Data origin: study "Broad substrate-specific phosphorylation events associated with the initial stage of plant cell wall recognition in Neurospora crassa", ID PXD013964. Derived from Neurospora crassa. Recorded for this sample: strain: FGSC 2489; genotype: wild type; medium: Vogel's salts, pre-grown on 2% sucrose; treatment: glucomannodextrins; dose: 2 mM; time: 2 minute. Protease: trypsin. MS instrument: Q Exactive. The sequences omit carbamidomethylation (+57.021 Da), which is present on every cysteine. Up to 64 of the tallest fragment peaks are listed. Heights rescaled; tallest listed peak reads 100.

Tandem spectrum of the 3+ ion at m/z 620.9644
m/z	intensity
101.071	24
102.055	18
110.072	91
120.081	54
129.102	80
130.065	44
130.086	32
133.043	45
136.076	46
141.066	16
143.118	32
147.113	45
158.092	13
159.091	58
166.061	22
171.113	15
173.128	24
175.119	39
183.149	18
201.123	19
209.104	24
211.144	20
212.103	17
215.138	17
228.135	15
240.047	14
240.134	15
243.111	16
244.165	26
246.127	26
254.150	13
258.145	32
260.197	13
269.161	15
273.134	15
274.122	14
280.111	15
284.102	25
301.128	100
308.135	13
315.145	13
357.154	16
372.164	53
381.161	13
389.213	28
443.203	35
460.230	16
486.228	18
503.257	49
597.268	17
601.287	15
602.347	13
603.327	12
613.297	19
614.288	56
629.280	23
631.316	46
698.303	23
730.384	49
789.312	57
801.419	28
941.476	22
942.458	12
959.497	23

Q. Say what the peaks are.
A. 147.113 is y1; 389.213 is y3; 503.257 is y4; 631.316 is y5; 730.384 is y6; 801.419 is y7; 959.497 is y9; 301.128 is b2; 372.164 is b3; 443.203 is b4; 629.280 is b5; 315.145 is b5++; 789.312 is b6; 129.102 is y1-H2O; 130.086 is y1-NH3; 258.145 is y2-NH3; 486.228 is y4-NH3; 614.288 is y5-NH3; 941.476 is y9-H2O; 942.458 is y9-NH3; 273.134 is a2; 601.287 is a5; 143.118 is int LG-CO; 171.113 is int LG; 209.104 is int HA; 228.135 is int VQ; 246.127 is int CL-CO; 274.122 is int CL; 357.154 is int QNN; 101.071 is imm(Q); 110.072 is imm(H); 133.043 is imm(C(cam)); 136.076 is imm(Y); 159.091 is imm(W)

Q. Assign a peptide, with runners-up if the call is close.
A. YHAAWCLGTAVQNNQK
P(correct): 99%
Other candidates: n/a

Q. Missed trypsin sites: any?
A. No missed cleavages.